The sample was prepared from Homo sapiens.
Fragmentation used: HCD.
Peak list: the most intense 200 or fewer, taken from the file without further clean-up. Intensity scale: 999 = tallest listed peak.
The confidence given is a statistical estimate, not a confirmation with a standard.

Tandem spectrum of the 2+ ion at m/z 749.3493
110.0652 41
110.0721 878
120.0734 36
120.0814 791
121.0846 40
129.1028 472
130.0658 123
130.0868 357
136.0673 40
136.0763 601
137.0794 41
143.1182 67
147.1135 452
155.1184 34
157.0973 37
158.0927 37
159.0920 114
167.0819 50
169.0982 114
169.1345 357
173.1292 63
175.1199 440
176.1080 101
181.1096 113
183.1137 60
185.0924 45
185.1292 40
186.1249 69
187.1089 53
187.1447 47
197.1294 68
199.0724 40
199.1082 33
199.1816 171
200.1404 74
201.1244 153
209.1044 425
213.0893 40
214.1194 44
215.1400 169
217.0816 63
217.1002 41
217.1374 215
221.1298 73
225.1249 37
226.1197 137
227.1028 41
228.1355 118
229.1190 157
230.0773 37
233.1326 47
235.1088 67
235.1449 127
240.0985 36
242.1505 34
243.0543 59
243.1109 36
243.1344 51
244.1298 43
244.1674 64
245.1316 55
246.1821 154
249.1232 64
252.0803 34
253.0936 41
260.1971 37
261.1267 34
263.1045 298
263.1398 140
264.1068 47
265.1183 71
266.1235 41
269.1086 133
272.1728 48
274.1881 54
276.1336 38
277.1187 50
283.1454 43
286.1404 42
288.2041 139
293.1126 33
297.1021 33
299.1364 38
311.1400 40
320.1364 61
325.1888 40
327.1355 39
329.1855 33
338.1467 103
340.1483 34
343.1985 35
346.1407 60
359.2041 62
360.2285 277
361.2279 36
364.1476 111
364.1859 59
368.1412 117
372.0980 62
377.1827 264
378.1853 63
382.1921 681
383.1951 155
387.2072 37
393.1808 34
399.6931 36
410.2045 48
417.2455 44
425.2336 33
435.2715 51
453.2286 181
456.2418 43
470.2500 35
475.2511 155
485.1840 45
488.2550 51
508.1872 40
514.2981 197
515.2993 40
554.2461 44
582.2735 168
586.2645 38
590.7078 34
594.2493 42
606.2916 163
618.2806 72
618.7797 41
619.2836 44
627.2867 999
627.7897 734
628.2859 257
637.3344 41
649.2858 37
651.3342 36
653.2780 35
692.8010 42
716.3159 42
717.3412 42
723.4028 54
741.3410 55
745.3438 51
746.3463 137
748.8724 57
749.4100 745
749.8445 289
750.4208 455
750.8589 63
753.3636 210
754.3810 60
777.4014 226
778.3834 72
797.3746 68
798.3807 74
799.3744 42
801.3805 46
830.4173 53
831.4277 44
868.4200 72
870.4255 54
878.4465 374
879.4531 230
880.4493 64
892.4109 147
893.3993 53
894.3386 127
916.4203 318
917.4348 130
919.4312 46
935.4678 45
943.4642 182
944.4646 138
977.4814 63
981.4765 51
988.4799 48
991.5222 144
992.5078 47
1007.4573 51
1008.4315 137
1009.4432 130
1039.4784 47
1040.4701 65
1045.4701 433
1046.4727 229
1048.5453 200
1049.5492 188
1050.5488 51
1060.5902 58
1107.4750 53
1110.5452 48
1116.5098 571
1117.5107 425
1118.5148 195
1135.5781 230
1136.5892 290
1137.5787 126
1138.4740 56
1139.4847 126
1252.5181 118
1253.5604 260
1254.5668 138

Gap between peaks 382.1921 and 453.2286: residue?
The spacing comes out at 71.0365. That corresponds to alanine (A), residue mass 71.0371.

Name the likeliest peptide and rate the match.
LMHAEYFMN(+0.98)NVK 0.99

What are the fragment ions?
110.07 immonium H | 120.08 immonium F | 121.08 immonium F iso1 | 129.10 y1-H2O | 130.09 y1-NH3 | 136.08 immonium Y | 137.08 immonium Y iso1 | 147.11 y1 | 181.11 int. HA-CO | 186.12 int. NV-CO | 209.10 int. HA | 214.12 int. NV | 217.14 a2 | 230.08 int. N(+0.98)N | 245.13 b2 | 246.18 y2 | 265.12 int. EY-CO | 269.11 int. MH | 283.15 int. YF-CO | 293.11 int. EY | 311.14 int. YF | 320.14 int. HAE-H2O | 338.15 int. HAE | 343.20 y3-NH3 | 360.23 y3 | 364.19 b3-H2O | 377.18 y6^2 | 382.19 b3 | 383.20 b3 iso1 | 425.23 a4 | 453.23 b4 | 475.25 y4 | 508.19 int. FMN(+0.98)N | 582.27 b5 | 606.29 y5 | 618.28 y10-H2O^2 | 618.78 y10-H2O^2 iso1 | 619.28 y10-H2O^2 iso2 | 627.29 y10^2 | 627.79 y10^2 iso1 | 628.29 y10^2 iso2 | 692.80 y11^2 | 717.34 a6 | 745.34 b6 | 753.36 y6 | 892.41 b7 | 916.42 y7 | 1045.47 y8 | 1046.47 y8 iso1 | 1116.51 y9 | 1117.51 y9 iso1 | 1118.51 y9 iso2 | 1138.47 b9 | 1252.52 b10 | 1253.56 y10 | 1254.57 y10 iso1

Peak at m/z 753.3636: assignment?
The annotation at m/z 753.3636 is y6, which stands for the last 6 residues (FMNNVK), charge 1+.

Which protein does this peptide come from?
Kelch-like protein 10 (KLHL10, Q6JEL2), residues 233 to 244.

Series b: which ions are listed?
b2, b3, b4, b5, b6, b7, b9 and b10.